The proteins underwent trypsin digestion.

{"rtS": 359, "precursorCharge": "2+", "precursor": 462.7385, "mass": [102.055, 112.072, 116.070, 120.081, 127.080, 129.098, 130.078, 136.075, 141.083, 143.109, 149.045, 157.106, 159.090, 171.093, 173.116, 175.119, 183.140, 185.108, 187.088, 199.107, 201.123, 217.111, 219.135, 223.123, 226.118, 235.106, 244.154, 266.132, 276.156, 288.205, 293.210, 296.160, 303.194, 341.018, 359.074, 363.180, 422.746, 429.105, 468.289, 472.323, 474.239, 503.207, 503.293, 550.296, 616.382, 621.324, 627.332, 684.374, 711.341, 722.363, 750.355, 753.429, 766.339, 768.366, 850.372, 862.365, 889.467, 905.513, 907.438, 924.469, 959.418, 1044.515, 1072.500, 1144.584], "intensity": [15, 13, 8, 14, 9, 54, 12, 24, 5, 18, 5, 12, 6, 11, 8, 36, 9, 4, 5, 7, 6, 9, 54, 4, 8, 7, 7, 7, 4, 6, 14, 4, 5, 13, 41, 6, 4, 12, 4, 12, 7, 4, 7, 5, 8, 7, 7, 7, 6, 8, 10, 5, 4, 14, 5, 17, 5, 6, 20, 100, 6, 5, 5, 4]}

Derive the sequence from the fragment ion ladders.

The precursor m/z of 462.7385 at charge 2+ translates to a neutral mass of 923.462 Da.

y ladder from the C-terminus, baseline water + proton = 19.018:
y1 175.119: +156.101 = R
y 711.341: +536.222 = residues not identified by this step
y 768.366: +57.025 = G
End of the y ladder to MH+: 156.10 = R

Reading the b ions from the N-terminus, with a proton (1.007) as the start:
b 474.239: +473.232 = residues not identified by this step
b 621.324: +147.085 = F
b 750.355: +129.031 = E
Last b ion to MH+ minus water: 156.10 = R

Across the two ladders, b 474.239 to the complement of y 711.341: 260.10 = possibly E + M, or L/I + M(+15.99), or P + Y (order not shown)

So far the sequence reads RG[260.10]FER, with masses in place of the unread parts.

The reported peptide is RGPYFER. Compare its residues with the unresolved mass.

PY accounts for the 260.10 gap (calc. 260.116).
Calculated mass 923.461 Da; observed 923.462 Da.

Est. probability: 0.95
Fragment annotation: [(175.119, "y1+"), (711.341, "y5+"), (768.366, "y6+"), (474.239, "b4+"), (621.324, "b5+"), (750.355, "b6+"), (157.106, "y1-H2O+"), (722.363, "a6+"), (924.469, "prec+"), (102.055, "E immonium"), (120.081, "F immonium"), (136.075, "Y immonium")]